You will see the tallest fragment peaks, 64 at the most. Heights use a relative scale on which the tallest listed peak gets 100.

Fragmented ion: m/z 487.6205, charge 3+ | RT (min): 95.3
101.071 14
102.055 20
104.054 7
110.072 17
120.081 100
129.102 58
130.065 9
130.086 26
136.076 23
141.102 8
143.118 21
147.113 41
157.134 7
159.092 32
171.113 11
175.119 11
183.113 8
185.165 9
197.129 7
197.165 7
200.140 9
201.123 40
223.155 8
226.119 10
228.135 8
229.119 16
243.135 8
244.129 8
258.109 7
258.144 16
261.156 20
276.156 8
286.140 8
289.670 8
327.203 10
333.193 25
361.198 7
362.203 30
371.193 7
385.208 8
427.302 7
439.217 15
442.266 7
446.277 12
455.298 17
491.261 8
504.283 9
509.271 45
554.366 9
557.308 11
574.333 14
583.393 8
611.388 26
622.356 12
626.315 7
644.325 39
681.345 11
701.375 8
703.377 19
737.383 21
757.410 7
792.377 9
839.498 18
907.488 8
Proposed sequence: KVNLVGIDIFTNK
Conf.: 0.99
Modifications: none; Elemental formula: C67H113N17O19; Precursor mass error: -0.1 ppm; Cleavages seen: 9 of 12; Residues the ladder does not order: K1-L4
Peak labels:
101.071 14 unknown
102.055 20 unknown
104.054 7 unknown
110.072 17 unknown
120.081 100 imm F
129.102 58 y(1)-H2O
130.065 9 unknown
130.086 26 y(1)-NH3
136.076 23 unknown
141.102 8 unknown
143.118 21 unknown
147.113 41 y(1)
157.134 7 unknown
159.092 32 unknown
171.113 11 unknown
175.119 11 unknown
183.113 8 unknown
185.165 9 unknown
197.129 7 unknown
197.165 7 unknown
200.140 9 unknown
201.123 40 unknown
223.155 8 unknown
226.119 10 unknown
228.135 8 unknown
229.119 16 unknown
243.135 8 unknown
244.129 8 y(2)-NH3
258.109 7 unknown
258.144 16 unknown
261.156 20 y(2)
276.156 8 unknown
286.140 8 GID internal
289.670 8 unknown
327.203 10 VNL internal
333.193 25 unknown
361.198 7 unknown
362.203 30 y(3)
371.193 7 unknown
385.208 8 VGID internal
427.302 7 a(4)
439.217 15 unknown
442.266 7 unknown
446.277 12 unknown
455.298 17 b(4)
491.261 8 y(4)-H2O
504.283 9 unknown
509.271 45 y(4)
554.366 9 b(5)
557.308 11 unknown
574.333 14 unknown
583.393 8 a(6)
611.388 26 b(6)
622.356 12 y(5)
626.315 7 unknown
644.325 39 unknown
681.345 11 unknown
701.375 8 unknown
703.377 19 unknown
737.383 21 y(6)
757.410 7 unknown
792.377 9 unknown
839.498 18 b(8)
907.488 8 y(8)

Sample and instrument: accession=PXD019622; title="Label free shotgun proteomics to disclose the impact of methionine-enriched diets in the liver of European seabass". The origin of the sample is Dicentrarchus labrax. Digestion enzyme: trypsin. MS used: Q Exactive.